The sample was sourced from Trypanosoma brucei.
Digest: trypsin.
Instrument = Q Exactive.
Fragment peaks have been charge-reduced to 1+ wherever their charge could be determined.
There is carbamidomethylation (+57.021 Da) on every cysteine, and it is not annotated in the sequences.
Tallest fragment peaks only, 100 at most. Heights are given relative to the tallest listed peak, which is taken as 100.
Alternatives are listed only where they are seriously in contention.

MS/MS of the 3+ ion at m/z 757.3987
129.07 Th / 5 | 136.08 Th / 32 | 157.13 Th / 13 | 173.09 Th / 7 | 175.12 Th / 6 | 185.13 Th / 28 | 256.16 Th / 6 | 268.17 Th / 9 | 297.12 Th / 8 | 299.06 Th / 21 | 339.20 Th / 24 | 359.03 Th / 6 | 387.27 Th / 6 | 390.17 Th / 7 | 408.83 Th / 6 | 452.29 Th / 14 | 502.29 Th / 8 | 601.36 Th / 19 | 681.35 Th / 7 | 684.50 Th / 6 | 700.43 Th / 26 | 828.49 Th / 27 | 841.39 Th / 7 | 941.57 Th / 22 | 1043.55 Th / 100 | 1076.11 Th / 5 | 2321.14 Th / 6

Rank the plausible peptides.
(pyro)-QKEQALCPEYVLQVVDVLR
Estimated confidence: 99%

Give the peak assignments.
imm(Y) = 136.08, y1 = 175.12, y3 = 387.27, y4 = 502.29, y5 = 601.36, b6 = 681.35, y6 = 700.43, y7 = 828.49, b7 = 841.39, y8 = 941.57

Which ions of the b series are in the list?
b6 and b7.

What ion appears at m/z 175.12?
Assignment for m/z 175.12: y1, i.e. the last residue (R), charge 1+.